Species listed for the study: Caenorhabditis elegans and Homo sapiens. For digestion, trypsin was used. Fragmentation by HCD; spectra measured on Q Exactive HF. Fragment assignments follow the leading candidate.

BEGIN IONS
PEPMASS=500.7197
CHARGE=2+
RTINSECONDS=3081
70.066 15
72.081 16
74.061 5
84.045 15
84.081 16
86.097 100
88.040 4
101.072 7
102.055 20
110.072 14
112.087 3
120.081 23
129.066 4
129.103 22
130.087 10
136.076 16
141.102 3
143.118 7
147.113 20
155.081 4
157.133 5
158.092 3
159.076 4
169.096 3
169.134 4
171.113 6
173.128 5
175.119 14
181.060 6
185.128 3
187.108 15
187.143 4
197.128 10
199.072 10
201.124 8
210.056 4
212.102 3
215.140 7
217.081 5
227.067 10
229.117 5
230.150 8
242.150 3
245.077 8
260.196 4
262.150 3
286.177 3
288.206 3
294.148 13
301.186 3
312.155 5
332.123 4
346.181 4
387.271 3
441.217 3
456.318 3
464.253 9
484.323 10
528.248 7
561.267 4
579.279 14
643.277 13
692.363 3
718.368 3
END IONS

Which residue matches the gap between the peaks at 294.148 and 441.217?
Here the gap is 147.069, a match for phenylalanine (F) with its residue mass of 147.068.

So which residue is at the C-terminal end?
Lysine, i.e. K.

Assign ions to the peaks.
147.113	y1
294.148	y2
441.217	y3
528.248	y4
643.277	y5
245.077	b2
129.103	y1-18
130.087	y1-17
230.150	y2-64
464.253	y4-64
579.279	y5-64
692.363	y6-64
227.067	b2-18
102.055	a1
217.081	a2
84.045	imm. E-18
84.081	imm. K-17
86.097	imm. L/I
88.040	imm. D
120.081	imm. F

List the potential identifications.
EDIDSFM(ox)K
Confidence: 99%

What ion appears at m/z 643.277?
The ion observed at m/z 643.277 is y5. It represents the last 5 residues (DSFMK), charge 1+.

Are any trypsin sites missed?
None present.

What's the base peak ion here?
Peak m/z 86.097 -> imm. L/I: the immonium ion of leucine or isoleucine.

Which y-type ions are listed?
y1, y2, y3, y4 and y5.